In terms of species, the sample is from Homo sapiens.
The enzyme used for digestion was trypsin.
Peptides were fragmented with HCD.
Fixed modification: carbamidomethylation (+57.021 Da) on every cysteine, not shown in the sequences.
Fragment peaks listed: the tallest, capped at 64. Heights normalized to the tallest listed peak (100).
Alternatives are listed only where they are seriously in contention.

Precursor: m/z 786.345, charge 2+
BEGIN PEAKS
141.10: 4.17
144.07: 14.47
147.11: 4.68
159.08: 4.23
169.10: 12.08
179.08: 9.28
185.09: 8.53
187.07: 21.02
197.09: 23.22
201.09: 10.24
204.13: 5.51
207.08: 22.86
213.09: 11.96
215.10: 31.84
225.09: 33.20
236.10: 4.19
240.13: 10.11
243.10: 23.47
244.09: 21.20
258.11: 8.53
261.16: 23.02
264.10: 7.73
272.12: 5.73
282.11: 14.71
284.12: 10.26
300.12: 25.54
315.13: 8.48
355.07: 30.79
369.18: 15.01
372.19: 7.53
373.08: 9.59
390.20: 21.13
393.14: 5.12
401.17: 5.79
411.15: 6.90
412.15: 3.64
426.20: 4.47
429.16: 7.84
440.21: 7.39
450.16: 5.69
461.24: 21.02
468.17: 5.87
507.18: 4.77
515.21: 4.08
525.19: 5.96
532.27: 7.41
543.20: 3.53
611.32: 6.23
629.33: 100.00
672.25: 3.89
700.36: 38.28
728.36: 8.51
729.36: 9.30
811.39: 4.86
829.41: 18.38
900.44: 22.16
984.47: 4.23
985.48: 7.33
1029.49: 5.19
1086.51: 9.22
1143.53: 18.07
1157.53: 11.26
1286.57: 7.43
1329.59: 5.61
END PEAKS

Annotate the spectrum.
y1 +K (147.11); y2 +G (204.13); y3 +G (261.16); y4 +E (390.20); y5 +A (461.24); y6 +A (532.27); y7 +P (629.33); y8 +A (700.36); y9 +E (829.41); y10 +A (900.44); y11 +E (1029.49); y12 +G (1086.51); y13 +G (1143.53); y15 +GE (1329.59); b2 +(ac)-EA (243.10); b3 +G (300.12); b4 +E (429.16); b6 +GG (543.20); b7 +E (672.25); y4-H2O (372.19); y7-H2O (611.32); y9-H2O (811.39); b2-H2O (225.09); b3-H2O (282.11); b4-H2O (411.15); b5-H2O (468.17); b6-H2O (525.19); a1 (144.07); a2 (215.10); a3 (272.12); a4 (401.17); a6 (515.21); internal-AP-CO (141.10); internal-GE-CO (159.08); internal-AP (169.10); internal-GE (187.07); internal-EA (201.09); internal-APA (240.13); internal-GEG (244.09); internal-AGE (258.11); internal-AGEG (315.13); internal-AEAP (369.18); internal-PAAEG (426.20)

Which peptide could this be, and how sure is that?
- (ac)-EAGEGGEAEAPAAEGGK, 0.99

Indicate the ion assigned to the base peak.
m/z 629.33 = y7; the last 7 residues (PAAEGGK), charge 1+.

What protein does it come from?
Myristoylated alanine-rich C-kinase substrate (MARCKS, P29966), residues 177 to 193.

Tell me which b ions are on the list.
b2, b3, b4, b6 and b7.

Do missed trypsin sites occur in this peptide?
Zero.